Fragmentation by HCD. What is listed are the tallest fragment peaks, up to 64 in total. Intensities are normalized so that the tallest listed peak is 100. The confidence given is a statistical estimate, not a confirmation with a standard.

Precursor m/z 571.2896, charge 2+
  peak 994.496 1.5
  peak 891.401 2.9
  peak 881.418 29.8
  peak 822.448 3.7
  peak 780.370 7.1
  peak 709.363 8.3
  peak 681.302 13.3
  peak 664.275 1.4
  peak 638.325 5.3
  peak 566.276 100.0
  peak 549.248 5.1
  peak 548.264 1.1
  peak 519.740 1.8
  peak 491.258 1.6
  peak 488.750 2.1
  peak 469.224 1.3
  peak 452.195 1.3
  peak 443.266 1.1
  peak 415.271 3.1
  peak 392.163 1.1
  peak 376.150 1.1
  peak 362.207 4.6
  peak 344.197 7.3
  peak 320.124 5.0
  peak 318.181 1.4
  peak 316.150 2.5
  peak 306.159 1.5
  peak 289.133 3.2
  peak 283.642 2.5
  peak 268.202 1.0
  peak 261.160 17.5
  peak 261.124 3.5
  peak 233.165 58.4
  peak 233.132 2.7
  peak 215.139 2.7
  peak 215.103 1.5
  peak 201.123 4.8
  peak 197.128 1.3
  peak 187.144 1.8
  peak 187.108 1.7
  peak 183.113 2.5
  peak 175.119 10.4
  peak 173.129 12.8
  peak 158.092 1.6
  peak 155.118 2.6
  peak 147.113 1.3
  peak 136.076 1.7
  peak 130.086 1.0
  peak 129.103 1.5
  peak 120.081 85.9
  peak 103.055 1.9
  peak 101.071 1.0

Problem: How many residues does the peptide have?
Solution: Its length is 9 residues.

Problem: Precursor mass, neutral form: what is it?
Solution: That works out to 1140.565 Da: (m/z − 1.00728) × 2.

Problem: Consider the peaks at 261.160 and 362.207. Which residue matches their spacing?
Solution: The gap is 101.047, which matches threonine (T), residue mass 101.048.

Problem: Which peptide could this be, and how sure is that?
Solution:
1. FLTVDPYMR (prob. 99%)

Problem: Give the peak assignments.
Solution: 566.276 is y4, 120.081 is imm F, 233.165 is a2, 881.418 is y7, 261.160 is b2, 681.302 is y5, 173.129 is int. TV-CO, 175.119 is y1, 344.197 is b3-H2O, 780.370 is y6, 549.248 is y4-NH3, 201.123 is int. TV, 362.207 is b3, 261.124 is int. PY, 289.133 is y2-NH3, 215.139 is int. LT, 283.642 is y4++, 183.113 is int. TV-H2O, 316.150 is int. TVD, 488.750 is y8-H2O++, 187.144 is int. LT-CO, 187.108 is int. VD-CO, 136.076 is imm Y, 158.092 is y1-NH3, 306.159 is y2, 215.103 is int. VD, 994.496 is y8, 664.275 is y5-NH3, 452.195 is y3-NH3, 469.224 is y3, 197.128 is int. LT-H2O, 548.264 is y4-H2O, 443.266 is b4-H2O, 376.150 is int. DPY, 392.163 is int. PYM

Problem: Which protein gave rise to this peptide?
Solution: Prostaglandin reductase 1 (PTGR1, Q14914), residues 43 to 51.

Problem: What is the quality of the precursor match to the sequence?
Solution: Computed m/z 571.2892, giving +0.8 ppm error.

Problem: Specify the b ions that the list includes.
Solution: b2 and b3.

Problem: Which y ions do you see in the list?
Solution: y1, y2, y3, y4, y5, y6, y7 and y8.